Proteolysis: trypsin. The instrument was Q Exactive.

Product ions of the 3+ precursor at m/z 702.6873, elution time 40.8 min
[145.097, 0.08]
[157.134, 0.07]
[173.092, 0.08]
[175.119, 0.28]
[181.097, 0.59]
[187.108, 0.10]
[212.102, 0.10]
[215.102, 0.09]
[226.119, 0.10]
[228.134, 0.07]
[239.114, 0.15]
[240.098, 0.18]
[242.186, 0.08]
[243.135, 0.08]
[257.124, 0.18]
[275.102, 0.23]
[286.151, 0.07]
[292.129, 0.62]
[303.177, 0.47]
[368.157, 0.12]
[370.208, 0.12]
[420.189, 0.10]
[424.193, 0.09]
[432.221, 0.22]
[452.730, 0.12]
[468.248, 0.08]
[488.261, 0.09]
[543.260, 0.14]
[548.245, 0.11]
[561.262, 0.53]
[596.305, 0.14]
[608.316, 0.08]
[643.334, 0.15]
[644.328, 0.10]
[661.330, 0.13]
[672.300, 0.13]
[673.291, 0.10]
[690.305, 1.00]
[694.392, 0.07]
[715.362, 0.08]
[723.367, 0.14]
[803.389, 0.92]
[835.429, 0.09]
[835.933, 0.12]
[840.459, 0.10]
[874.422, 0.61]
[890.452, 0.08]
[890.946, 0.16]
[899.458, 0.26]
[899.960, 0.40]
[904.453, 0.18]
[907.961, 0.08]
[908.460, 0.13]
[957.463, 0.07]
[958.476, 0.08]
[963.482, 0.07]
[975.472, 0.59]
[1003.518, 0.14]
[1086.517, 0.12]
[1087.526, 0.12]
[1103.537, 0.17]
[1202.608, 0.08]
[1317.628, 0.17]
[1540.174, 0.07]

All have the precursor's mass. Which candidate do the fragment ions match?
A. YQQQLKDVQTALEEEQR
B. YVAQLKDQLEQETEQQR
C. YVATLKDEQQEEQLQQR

Option A: YQQQLKDVQTALEEEQR.

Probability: 0.99
Annotation:
y5 690.305
y6 803.389
b2 292.129
y7 874.422
y8 975.472
y4 561.262
y2 303.177
y15-NH3^2 M+1 899.960
y1 175.119
y15-NH3^2 899.458
b2-NH3 275.102
y3 432.221
internal-QQ 257.124
b7 904.453
y9 1103.537
y11 1317.628
b11-H2O^2 643.334
b8 1003.518
y12^2 723.367
b5 661.330
y15^2 M+1 908.460
y5-H2O 672.300
b7^2 452.730
y9-NH3 M+1 1087.526
y9-NH3 1086.517
y14-NH3^2 M+1 835.933
internal-QQL 370.208
b4 548.245
internal-DV-CO 187.108
b3 420.189
y14-NH3^2 835.429
internal-DV 215.102
y10 1202.608
y15^2 907.961
internal-TA-CO 145.097
internal-TA 173.092
internal-LK 242.186
internal-LE 243.135
y2-NH3 286.151
y8-H2O 957.463
y16-NH3^2 963.482
internal-VQ 228.134